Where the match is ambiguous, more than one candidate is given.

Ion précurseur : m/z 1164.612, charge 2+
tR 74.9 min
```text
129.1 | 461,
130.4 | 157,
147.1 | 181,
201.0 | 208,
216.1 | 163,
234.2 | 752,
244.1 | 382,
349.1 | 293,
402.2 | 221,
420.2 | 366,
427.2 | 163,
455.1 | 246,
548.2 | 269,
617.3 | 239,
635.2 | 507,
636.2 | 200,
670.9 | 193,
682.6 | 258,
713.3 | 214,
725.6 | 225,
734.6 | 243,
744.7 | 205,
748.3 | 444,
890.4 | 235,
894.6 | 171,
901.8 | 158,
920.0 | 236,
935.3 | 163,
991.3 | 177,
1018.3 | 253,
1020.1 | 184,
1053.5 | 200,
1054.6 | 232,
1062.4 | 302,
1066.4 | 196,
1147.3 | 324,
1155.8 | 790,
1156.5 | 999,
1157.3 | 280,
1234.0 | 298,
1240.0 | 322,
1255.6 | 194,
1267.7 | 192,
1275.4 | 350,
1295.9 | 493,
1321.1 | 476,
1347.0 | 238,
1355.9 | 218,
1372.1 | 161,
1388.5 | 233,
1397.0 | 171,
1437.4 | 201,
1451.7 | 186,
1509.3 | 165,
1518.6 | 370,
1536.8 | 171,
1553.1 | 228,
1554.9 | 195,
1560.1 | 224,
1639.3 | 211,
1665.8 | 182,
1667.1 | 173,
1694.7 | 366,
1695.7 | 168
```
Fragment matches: y1-18 = 129.1, y1 = 147.1, y2-18 = 216.1, y2 = 234.2, y3 = 349.1, y4-18 = 402.2, y4 = 420.2, a4 = 427.2, b4 = 455.1, y5 = 548.2, y6-18 = 617.3, y6 = 635.2, y6 M+1 = 636.2, y7 = 748.3, b9 = 1053.5, y10 = 1062.4, precursor-18^2+ = 1155.8, precursor-17^2+ = 1156.5, y12 = 1275.4, a15 = 1665.8
Ranked matches:
1. ANRLQVELENVNSLLSQADSK [99%]
Chemical formula: C97H166N30O36
Share of listed intensity explained: 41%
Backbone bonds with an ion: 10 of 20
Protein match: Myosin-9 (myh9.S, A0A1L8GGP5)
Location: 1275-1295
Protein's organism: Xenopus laevis
Residues whose order the peaks leave open: A1-L4, Q5-E9, N10-V11, N12-L14

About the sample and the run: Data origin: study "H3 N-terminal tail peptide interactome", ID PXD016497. Sample species: Xenopus laevis. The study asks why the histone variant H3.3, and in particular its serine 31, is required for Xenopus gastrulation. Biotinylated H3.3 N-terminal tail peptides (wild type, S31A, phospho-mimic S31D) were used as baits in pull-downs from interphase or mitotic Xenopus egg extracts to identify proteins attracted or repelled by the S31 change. The sample was digested using trypsin. Spectra were recorded on Orbitrap Fusion using HCD fragmentation. Fragment m/z values are accurate only to about 0.5.